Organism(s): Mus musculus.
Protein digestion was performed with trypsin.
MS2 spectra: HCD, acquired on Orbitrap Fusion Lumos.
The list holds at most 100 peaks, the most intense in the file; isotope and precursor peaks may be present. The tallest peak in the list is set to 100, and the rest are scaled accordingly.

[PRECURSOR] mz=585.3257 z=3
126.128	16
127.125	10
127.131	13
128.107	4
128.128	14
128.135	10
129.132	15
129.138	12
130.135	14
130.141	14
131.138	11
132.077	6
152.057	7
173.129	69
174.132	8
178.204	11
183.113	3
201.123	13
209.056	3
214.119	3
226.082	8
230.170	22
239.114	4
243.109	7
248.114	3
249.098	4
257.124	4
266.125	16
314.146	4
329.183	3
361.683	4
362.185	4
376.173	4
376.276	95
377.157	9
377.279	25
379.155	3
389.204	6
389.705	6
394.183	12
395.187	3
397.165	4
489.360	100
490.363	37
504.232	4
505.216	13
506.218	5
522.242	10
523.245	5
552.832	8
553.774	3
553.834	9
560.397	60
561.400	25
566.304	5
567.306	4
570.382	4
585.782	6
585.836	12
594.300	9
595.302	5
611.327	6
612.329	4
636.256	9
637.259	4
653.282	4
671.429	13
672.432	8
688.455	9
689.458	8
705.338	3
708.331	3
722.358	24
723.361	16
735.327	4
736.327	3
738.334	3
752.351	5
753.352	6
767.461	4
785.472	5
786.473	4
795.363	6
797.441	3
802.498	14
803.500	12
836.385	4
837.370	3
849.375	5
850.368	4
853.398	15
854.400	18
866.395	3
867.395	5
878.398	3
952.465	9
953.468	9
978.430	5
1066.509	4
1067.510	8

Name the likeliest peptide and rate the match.
TVQQHQMVNQALK(tmt)
Confidence: 99%
Also possible: none found

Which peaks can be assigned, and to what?
y1 (376.28), y2 (489.36), y3 (560.40), y4 (688.46), y5 (802.50), b2 (201.12), b3 (329.18), b5 (594.30), b6 (722.36), b6++ (361.68), b7 (853.40), b8 (952.47), b9 (1066.51), y4-NH3 (671.43), y5-NH3 (785.47), b2-H2O (183.11), b6-NH3 (705.34), a2 (173.13), a5 (566.30), int. VN (214.12), int. NQ (243.11), int. QQ (257.12), int. QH (266.13), int. NQA (314.15), int. QQH (394.18), int. HQM (397.17), int. QQHQ (522.24), intact tag (230.17), reporter (126.13), reporter (127.13), reporter (127.13), reporter (128.13), reporter (128.14), reporter (129.13), reporter (129.14), reporter (130.14), reporter (130.14), reporter (131.14), a2 iso1 (174.13), y1 iso1 (377.28), int. QQH iso1 (395.19), y2 iso1 (490.36), int. QQHQ iso1 (523.25), y3 iso1 (561.40), a5 iso1 (567.31), b5 iso1 (595.30), y4-NH3 iso1 (672.43), y4 iso1 (689.46), b6 iso1 (723.36), y5-NH3 iso1 (786.47), y5 iso1 (803.50), b8 iso1 (953.47)

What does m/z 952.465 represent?
m/z 952.465 is labelled b8, which refers to the first 8 residues (TVQQHQMV), charge 1+.

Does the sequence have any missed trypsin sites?
There are none.

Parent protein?
BolA-like protein 3 (Bola3, Q8CEI1), residues 80 to 92.

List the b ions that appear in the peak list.
b2, b3, b5, b6, b7, b8 and b9.